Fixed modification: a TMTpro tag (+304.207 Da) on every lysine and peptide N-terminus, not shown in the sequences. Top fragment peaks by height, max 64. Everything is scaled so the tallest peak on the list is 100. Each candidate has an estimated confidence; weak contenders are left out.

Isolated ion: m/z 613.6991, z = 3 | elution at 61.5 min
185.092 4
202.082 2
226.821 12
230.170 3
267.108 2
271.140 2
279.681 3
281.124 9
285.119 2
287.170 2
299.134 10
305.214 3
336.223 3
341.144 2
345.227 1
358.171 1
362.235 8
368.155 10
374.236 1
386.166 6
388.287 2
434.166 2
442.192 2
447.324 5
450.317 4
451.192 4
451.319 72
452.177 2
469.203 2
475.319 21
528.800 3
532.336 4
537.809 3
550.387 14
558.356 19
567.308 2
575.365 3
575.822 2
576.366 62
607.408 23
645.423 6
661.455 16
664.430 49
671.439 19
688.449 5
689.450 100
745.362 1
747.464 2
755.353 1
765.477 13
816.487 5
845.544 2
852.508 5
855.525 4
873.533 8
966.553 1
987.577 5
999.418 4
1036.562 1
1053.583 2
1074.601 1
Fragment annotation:
451.319 → y1
550.387 → y2
607.408 → y3
664.430 → y4
765.477 → y5
852.508 → y6
966.553 → y7
1053.583 → y8
575.822 → y9++
362.235 → b1
475.319 → b2
576.366 → b3
689.450 → b4
873.533 → b6
987.577 → b7
1074.601 → b8
747.464 → y5-H2O
374.236 → y5-H2O++
1036.562 → y8-NH3
567.308 → y9-NH3++
558.356 → b3-H2O
671.439 → b4-H2O
855.525 → b6-H2O
447.324 → a2
661.455 → a4
845.544 → a6
185.092 → internal PS
202.082 → internal SN
281.124 → internal PSN-H2O
299.134 → internal PSN
386.166 → internal PSNS
305.214 → whole tag
Candidates, best first:
#1 GITLPSNSTGGVK (almost certain)
Formula: C68[13C]14H141N17[15N]4O25 | Calculated mass: 1838.0759 Da | Mass error: -0.2 ppm | Share of listed intensity explained: 83% | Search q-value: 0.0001 | Order taken from the database: none

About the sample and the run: The enzyme used for digestion was trypsin. Instrument used: Orbitrap Fusion Lumos.